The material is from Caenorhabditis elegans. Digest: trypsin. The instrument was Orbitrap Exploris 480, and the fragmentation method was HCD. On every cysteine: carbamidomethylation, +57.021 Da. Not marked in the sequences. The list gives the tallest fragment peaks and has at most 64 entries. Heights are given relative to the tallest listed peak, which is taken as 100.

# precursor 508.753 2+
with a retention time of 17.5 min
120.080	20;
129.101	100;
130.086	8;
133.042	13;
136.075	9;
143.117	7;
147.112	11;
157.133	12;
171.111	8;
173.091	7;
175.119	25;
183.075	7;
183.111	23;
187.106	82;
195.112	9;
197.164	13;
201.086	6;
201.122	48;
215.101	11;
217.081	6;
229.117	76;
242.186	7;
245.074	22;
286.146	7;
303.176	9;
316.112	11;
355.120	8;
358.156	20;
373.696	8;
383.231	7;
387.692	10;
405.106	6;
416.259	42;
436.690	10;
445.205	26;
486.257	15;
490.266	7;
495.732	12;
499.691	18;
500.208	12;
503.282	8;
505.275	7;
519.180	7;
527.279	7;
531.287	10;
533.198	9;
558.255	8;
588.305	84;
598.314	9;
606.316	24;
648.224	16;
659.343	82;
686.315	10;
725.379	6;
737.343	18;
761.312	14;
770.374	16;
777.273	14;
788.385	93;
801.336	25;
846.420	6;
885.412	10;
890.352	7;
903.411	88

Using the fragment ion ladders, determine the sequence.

At charge 2+, a precursor m/z of 508.753 gives a neutral mass of 1015.491 Da.

y-ion series, C-terminus onward, starting at 19.018 (water plus a proton):
y1 175.119: +156.101 = R
y2 303.176: +128.057 = Q
y3 416.259: +113.083 = L/I
y4 531.287: +115.028 = D
y5 588.305: +57.018 = G
y6 659.343: +71.038 = A
y7 788.385: +129.042 = E
y8 903.411: +115.026 = D
From the final y ion to the whole peptide (MH+): 113.09 = L/I

Reading from the N-terminal end, the b series starts at a proton (1.007):
b2 229.117: +228.110 = a gap consistent with D + L/I, or E + V, or M + P
b3 358.156: +129.039 = E

So the match is LDEAGDLQR, and its mass works out to 1015.493 Da. These steps cannot tell L from I.

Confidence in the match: 99%
Peaks accounted for: int. EA-CO at 173.091, y1+ at 175.119, int. EA-H2O at 183.075, int. EA at 201.086, a2+ at 201.122, int. DE-CO at 217.081, b2+ at 229.117, int. DE at 245.074, y2-NH3+ at 286.146, y2+ at 303.176, int. DEA at 316.112, b3+ at 358.156, y3+ at 416.259, y4+ at 531.287, y5+ at 588.305, y6+ at 659.343, y7-H2O+ at 770.374, y7+ at 788.385, y8+ at 903.411